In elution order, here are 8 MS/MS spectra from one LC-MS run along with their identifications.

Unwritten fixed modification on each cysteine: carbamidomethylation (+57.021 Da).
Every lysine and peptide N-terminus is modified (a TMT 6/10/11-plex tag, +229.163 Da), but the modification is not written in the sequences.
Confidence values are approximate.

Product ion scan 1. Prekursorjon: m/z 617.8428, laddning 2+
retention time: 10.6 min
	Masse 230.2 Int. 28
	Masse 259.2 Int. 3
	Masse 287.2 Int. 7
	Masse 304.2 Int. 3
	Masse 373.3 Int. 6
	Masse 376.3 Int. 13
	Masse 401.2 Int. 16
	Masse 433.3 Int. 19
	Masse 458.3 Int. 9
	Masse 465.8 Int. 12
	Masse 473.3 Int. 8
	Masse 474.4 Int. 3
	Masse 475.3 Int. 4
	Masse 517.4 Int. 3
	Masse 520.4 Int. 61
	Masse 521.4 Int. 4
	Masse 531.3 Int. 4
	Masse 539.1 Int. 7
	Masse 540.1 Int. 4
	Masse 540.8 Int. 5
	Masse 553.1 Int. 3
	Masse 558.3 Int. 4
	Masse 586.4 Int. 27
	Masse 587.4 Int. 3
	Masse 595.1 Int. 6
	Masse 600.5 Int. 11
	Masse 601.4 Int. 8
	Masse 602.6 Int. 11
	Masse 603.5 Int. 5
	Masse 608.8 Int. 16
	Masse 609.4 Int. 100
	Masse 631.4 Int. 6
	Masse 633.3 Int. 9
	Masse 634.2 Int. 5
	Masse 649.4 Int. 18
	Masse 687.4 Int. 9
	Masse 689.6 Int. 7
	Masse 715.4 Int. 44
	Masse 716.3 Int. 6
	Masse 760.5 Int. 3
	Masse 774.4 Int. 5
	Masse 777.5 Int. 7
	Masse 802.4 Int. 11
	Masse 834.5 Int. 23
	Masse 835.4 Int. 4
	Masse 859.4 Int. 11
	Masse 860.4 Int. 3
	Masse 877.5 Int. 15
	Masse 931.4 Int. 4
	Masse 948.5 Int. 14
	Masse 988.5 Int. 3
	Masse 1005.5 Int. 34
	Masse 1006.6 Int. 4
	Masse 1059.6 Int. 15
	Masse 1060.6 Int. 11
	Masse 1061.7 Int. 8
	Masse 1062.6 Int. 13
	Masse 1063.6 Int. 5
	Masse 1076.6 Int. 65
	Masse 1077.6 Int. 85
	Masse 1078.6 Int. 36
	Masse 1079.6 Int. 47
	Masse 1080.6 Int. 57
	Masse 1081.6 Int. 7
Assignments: 376.3 [y1] | 433.3 [y2] | 520.4 [y3] | 649.4 [y4] | 777.5 [y5] | 834.5 [y6] | 948.5 [y7] | 287.2 [b1] | 401.2 [b2] | 458.3 [b3] | 586.4 [b4] | 715.4 [b5] | 802.4 [b6] | 859.4 [b7] | 631.4 [y4-H2O] | 760.5 [y5-NH3] | 931.4 [y7-NH3] | 465.8 [y7-H2O++] | 259.2 [a1] | 373.3 [a2] | 558.3 [a4] | 687.4 [a5] | 774.4 [a6] | 608.8 [parent-H2O++] | 521.4 [y3 isotope] | 587.4 [b4 isotope] | 716.3 [b5 isotope] | 835.4 [y6 isotope] | 860.4 [b7 isotope]
Proposed sequence: GNGQESGK
Match confidence: 0.99
Theoretical neutral mass: 1233.6719 Da; Protein's organism: Mus musculus; Measured neutral mass: 1233.671 Da

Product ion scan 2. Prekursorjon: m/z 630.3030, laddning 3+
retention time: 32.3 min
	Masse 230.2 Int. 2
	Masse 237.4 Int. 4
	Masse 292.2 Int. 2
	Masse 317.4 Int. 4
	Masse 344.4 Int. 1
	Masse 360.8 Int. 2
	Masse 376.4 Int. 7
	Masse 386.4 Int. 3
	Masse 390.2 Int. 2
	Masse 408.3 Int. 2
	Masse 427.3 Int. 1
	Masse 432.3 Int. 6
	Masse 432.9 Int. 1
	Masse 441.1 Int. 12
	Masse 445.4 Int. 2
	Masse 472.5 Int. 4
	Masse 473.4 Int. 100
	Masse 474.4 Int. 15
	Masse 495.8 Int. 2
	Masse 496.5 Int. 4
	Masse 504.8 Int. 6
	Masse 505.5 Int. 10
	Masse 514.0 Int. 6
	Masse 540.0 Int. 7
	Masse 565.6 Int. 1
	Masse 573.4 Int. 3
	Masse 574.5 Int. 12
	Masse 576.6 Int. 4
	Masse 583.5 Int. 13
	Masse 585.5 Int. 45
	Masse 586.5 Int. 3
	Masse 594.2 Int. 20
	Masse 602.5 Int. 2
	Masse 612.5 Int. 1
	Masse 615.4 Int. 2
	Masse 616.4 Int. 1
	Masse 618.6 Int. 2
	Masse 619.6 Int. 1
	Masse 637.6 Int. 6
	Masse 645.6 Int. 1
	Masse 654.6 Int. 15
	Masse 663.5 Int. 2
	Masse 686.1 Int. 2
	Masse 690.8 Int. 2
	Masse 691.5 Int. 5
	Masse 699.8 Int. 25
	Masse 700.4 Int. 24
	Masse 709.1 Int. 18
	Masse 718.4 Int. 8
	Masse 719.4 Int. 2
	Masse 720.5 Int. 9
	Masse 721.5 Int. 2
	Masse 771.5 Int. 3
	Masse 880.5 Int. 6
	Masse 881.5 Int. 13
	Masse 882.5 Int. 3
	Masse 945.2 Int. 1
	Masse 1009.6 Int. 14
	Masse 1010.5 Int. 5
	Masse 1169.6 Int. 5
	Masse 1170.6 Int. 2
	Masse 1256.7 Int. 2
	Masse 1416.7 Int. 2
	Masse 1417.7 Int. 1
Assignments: 376.4 [y1] | 473.4 [y2] | 237.4 [y2++] | 317.4 [y3++] | 720.5 [y4] | 880.5 [y5] | 504.8 [y6++] | 445.4 [b2] | 574.5 [b3] | 718.4 [b5] | 881.5 [b6] | 1009.6 [b7] | 505.5 [b7++] | 1169.6 [b8] | 585.5 [b8++] | 1256.7 [b9] | 1416.7 [b10] | 709.1 [b10++] | 700.4 [b5-H2O] | 432.3 [b6-H2O++] | 576.6 [b8-H2O++] | 699.8 [b10-H2O++] | 441.1 [y5++ or b6++] | 474.4 [y2 isotope] | 719.4 [b5 isotope] | 721.5 [y4 isotope] | 882.5 [b6 isotope] | 1010.5 [b7 isotope] | 1170.6 [b8 isotope] | 1417.7 [b10 isotope]
Proposed sequence: NTEGSYQCSCPK
Match confidence: 0.99
Theoretical neutral mass: 1887.8861 Da; Protein's organism: Mus musculus; Measured neutral mass: 1887.887 Da

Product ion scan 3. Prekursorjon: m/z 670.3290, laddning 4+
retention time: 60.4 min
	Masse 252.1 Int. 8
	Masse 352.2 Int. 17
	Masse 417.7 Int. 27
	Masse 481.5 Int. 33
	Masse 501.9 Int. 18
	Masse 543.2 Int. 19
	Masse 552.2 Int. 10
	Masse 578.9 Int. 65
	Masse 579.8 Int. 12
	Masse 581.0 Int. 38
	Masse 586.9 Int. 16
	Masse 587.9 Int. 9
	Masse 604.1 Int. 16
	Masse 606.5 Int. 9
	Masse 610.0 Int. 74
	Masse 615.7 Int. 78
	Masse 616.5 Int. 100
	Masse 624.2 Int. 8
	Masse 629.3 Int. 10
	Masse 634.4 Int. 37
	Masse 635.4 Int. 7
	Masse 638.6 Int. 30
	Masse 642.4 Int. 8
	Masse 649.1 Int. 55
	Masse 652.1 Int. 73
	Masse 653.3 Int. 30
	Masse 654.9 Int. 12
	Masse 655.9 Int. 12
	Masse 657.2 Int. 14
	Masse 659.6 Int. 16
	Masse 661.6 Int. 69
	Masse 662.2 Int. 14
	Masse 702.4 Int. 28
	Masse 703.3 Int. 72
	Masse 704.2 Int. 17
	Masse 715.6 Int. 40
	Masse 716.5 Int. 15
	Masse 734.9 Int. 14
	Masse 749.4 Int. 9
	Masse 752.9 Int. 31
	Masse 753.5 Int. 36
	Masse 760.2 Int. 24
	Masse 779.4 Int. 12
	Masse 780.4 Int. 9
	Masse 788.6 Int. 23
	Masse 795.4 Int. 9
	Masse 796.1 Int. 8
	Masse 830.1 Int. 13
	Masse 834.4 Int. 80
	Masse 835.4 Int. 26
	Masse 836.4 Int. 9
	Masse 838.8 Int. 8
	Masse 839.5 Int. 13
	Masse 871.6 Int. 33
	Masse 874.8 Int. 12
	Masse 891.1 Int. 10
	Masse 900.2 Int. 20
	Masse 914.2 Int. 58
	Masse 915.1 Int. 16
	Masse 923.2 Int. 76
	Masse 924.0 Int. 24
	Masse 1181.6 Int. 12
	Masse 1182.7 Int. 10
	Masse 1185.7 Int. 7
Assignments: 481.5 [y9++] | 581.0 [y11++] | 616.5 [y12++] | 652.1 [y13++] | 752.9 [y15++] | 788.6 [y16++] | 838.8 [y17++] | 874.8 [y18++] | 923.2 [y19++] | 659.6 [y20+++] | 703.3 [b4] | 834.4 [b5] | 760.2 [b13++] | 795.4 [b14++] | 749.4 [y7-H2O] | 715.6 [b12-H2O++] | 702.4 [y14++ or y21+++] | 704.2 [b4 isotope] | 835.4 [b5 isotope]
Proposed sequence: QCGQMPATATTAAAQPPTAHGPER
Match confidence: 0.90
Theoretical neutral mass: 2677.2904 Da; Protein's organism: Mus musculus; Measured neutral mass: 2677.287 Da

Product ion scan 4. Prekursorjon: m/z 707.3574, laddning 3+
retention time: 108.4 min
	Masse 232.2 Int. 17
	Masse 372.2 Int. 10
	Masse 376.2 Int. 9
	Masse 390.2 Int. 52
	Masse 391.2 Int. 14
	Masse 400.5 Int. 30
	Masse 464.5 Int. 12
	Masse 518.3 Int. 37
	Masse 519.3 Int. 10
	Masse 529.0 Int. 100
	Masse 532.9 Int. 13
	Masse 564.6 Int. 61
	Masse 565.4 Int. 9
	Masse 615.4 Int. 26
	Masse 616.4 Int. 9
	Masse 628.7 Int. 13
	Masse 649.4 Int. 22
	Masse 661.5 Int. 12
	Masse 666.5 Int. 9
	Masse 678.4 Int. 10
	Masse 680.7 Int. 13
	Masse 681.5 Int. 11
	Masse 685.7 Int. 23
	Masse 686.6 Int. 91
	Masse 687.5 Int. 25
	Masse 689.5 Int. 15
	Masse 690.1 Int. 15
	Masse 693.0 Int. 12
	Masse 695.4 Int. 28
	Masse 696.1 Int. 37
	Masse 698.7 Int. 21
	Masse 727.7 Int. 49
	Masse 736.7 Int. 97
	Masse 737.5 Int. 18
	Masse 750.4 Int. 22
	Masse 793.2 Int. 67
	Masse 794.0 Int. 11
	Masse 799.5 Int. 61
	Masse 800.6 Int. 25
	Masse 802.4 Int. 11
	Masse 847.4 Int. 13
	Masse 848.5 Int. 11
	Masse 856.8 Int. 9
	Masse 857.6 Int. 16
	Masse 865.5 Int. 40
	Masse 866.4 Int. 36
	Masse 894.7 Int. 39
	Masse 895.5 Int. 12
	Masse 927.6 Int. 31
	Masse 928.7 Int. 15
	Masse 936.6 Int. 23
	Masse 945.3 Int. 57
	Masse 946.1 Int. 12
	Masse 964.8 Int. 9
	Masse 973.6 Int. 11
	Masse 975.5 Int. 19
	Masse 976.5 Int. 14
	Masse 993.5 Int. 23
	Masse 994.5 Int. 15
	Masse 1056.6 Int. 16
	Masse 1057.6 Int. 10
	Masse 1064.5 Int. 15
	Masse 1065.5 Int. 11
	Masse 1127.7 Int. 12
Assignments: 232.2 [y2] | 390.2 [y4] | 518.3 [y5] | 649.4 [y6] | 750.4 [y7] | 865.5 [y8] | 993.5 [y9] | 1064.5 [y10] | 532.9 [y10++] | 661.5 [y12++] | 615.4 [b4] | 799.5 [b6] | 927.6 [b7] | 1056.6 [b8] | 529.0 [b8++] | 1127.7 [b9] | 564.6 [b9++] | 628.7 [b10++] | 736.7 [b12++] | 894.7 [b15++] | 945.3 [b16++] | 973.6 [b17++] | 372.2 [y4-H2O] | 847.4 [y8-H2O] | 727.7 [b12-H2O++] | 391.2 [y4 isotope] | 519.3 [y5 isotope] | 616.4 [b4 isotope] | 800.6 [b6 isotope] | 928.7 [b7 isotope] | 994.5 [y9 isotope] | 1057.6 [b8 isotope] | 1065.5 [y10 isotope]
Proposed sequence: QGTVALQEAQDTMQGTGR
Match confidence: 0.99
Theoretical neutral mass: 2119.0531 Da; Protein's organism: Mus musculus; Measured neutral mass: 2119.050 Da

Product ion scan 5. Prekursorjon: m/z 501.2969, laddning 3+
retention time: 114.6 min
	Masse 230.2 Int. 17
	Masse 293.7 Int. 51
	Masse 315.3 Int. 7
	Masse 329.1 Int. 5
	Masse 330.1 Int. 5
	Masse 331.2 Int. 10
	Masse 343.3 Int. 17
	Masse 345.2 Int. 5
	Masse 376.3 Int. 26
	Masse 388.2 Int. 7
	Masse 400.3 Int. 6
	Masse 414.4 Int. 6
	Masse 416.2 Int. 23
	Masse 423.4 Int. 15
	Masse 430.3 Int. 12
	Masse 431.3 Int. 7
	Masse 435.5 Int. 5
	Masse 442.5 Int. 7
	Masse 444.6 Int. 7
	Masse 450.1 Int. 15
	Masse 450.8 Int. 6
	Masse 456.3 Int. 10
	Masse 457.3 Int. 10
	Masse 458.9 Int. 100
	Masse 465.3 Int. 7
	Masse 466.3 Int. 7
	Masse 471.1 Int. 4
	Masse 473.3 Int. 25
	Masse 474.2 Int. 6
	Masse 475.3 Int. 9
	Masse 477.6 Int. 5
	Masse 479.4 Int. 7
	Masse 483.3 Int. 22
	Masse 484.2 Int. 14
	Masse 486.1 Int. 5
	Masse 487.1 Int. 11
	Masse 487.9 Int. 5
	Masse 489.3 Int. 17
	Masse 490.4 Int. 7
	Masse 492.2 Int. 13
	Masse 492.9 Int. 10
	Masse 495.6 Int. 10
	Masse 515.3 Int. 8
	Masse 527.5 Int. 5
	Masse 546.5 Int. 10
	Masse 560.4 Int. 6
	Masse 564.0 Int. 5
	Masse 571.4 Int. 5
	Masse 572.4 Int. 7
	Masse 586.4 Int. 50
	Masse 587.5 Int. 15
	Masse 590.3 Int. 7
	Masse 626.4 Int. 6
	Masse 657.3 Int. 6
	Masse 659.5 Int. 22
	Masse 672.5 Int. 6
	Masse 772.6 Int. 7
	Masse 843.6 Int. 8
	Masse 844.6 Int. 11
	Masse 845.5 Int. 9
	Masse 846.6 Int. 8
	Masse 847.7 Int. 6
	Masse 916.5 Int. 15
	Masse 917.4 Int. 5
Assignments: 489.3 [y4] | 343.3 [b1] | 430.3 [b2] | 293.7 [b3++ or y5++] | 423.4 [y8++ or b6++] | 458.9 [y9++ or b7++] | 586.4 [y5 or b3] | 845.5 [y8 or b6] | 916.5 [y9 or b7] | 495.6 [parent-H2O+++] | 490.4 [y4 isotope]
Proposed sequence: LSRATSAPRGTR
Match confidence: 0.95
Theoretical neutral mass: 1500.8688 Da; Protein's organism: Mus musculus; Measured neutral mass: 1500.869 Da

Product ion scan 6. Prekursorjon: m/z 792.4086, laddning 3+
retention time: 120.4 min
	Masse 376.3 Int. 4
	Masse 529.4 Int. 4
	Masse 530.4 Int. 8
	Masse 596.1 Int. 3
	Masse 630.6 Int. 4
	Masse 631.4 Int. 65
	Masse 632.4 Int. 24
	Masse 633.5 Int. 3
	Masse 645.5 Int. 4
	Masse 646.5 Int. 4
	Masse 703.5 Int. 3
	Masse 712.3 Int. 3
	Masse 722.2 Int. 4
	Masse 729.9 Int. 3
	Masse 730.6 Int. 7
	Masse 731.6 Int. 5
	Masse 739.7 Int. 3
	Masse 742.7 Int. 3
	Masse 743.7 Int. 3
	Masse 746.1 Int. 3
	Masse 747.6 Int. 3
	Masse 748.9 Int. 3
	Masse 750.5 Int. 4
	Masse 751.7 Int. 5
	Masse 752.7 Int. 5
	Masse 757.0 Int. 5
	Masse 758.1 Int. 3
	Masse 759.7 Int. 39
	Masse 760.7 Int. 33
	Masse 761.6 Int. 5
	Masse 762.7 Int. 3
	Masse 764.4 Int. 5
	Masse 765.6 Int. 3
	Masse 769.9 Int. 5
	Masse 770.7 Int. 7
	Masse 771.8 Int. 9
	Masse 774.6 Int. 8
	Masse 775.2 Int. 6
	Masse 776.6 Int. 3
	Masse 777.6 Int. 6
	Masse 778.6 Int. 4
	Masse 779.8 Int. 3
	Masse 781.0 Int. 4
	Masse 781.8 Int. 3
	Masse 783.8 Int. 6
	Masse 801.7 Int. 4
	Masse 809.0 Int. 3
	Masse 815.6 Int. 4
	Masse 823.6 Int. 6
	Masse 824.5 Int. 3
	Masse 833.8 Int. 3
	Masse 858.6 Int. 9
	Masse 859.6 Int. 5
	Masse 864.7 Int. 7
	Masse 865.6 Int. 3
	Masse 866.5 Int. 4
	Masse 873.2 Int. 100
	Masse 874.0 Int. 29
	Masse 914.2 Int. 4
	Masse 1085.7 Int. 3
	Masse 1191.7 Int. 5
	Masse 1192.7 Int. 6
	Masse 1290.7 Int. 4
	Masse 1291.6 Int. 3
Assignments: 376.3 [y1] | 631.4 [y4] | 730.6 [y5] | 858.6 [y6] | 1085.7 [y8] | 1191.7 [b8] | 1290.7 [b9] | 759.7 [b11++] | 873.2 [b13++] | 632.4 [y4 isotope] | 859.6 [y6 isotope] | 1291.6 [b9 isotope]
Proposed sequence: DTPEENM(+15.99)EVNIQVPSAK
Match confidence: 0.90
Theoretical neutral mass: 2374.2092 Da; Protein's organism: Mus musculus; Measured neutral mass: 2374.204 Da

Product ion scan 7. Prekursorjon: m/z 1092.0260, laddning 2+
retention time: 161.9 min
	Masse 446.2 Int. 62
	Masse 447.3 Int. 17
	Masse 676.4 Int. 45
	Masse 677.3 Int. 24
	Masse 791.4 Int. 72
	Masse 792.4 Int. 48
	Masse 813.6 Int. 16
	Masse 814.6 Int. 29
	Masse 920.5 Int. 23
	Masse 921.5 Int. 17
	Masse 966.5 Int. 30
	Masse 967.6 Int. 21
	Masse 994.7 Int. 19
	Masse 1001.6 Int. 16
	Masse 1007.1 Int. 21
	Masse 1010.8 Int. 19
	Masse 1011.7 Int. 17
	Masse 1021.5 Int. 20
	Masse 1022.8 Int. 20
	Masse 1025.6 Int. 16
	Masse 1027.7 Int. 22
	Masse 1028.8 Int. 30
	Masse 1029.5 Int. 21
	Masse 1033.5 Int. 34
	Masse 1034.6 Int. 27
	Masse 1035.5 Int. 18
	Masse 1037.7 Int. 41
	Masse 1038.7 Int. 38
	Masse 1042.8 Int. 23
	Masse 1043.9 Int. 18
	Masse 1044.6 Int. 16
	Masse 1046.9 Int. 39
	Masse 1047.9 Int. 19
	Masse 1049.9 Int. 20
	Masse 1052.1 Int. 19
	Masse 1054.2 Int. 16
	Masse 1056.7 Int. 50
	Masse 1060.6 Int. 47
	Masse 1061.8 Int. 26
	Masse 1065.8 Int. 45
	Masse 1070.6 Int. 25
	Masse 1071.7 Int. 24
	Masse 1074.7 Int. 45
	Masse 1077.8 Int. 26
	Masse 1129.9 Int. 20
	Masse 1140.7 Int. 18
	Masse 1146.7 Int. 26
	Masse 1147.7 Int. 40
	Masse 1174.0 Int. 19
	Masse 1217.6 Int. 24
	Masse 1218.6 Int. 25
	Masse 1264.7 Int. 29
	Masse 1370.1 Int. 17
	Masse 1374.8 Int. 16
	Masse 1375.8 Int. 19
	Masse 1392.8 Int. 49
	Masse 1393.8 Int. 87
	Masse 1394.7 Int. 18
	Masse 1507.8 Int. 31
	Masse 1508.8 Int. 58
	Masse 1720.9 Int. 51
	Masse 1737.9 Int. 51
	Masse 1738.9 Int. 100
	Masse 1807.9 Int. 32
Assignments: 446.2 [y4] | 966.5 [y9] | 1037.7 [y10] | 1392.8 [y13] | 1507.8 [y14] | 676.4 [b4] | 791.4 [b5] | 920.5 [b6] | 1033.5 [b7] | 1146.7 [b8] | 1217.6 [b9] | 1737.9 [b14] | 447.3 [y4 isotope] | 677.3 [b4 isotope] | 792.4 [b5 isotope] | 921.5 [b6 isotope] | 967.6 [y9 isotope] | 1034.6 [b7 isotope]
Proposed sequence: FSPDDELLASCSADGTLR
Match confidence: 0.90
Theoretical neutral mass: 2182.0415 Da; Protein's organism: Mus musculus; Measured neutral mass: 2182.037 Da

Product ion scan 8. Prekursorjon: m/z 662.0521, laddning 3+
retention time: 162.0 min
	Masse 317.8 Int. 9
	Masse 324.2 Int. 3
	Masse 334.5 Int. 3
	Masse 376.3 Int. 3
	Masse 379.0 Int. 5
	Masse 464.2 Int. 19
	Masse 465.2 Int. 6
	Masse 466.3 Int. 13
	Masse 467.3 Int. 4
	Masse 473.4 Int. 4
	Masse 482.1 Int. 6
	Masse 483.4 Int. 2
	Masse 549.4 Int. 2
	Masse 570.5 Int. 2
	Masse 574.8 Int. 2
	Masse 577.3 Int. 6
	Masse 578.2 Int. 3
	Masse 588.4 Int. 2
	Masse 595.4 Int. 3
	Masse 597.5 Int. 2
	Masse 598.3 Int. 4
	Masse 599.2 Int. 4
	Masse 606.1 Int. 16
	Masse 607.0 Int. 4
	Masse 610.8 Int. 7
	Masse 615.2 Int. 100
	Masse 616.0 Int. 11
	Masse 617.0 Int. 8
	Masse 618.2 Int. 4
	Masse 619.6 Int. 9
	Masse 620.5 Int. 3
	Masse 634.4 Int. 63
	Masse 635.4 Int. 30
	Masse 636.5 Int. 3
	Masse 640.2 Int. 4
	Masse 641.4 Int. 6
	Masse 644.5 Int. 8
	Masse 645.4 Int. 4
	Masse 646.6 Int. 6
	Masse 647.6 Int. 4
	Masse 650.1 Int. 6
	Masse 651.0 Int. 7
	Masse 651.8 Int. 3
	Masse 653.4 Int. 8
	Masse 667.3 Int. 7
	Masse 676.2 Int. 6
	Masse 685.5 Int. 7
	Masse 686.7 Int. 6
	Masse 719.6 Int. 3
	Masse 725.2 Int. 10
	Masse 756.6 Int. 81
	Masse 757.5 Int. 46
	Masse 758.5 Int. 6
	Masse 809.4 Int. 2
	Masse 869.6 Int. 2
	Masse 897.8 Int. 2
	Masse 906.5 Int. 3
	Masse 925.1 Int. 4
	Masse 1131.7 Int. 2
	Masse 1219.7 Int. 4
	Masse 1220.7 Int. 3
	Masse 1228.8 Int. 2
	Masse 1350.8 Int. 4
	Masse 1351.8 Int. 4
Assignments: 466.3 [y4] | 634.4 [y6] | 317.8 [y6++] | 1131.7 [y11] | 1228.8 [y12] | 615.2 [y12++] | 685.5 [b5] | 756.6 [b6] | 619.6 [b11++] | 1350.8 [b12] | 606.1 [y12-H2O++] | 1219.7 [b11-H2O] | 467.3 [y4 isotope] | 635.4 [y6 isotope] | 1220.7 [b11-H2O isotope]
Proposed sequence: AGLTLAPPEGTLPAPPPR
Match confidence: 0.90
Theoretical neutral mass: 1983.1356 Da; Protein's organism: Mus musculus; Measured neutral mass: 1983.134 Da

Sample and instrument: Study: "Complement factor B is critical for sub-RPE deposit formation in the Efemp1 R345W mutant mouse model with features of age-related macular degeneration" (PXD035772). Sample from Mus musculus. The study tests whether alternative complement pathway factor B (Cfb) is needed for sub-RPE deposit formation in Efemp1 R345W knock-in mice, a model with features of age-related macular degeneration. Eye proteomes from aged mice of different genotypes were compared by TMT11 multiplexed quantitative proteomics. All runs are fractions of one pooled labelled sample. Digest: trypsin. These are CID spectra acquired on Orbitrap Fusion Lumos. Expect fragment mass errors of up to 0.5 m/z.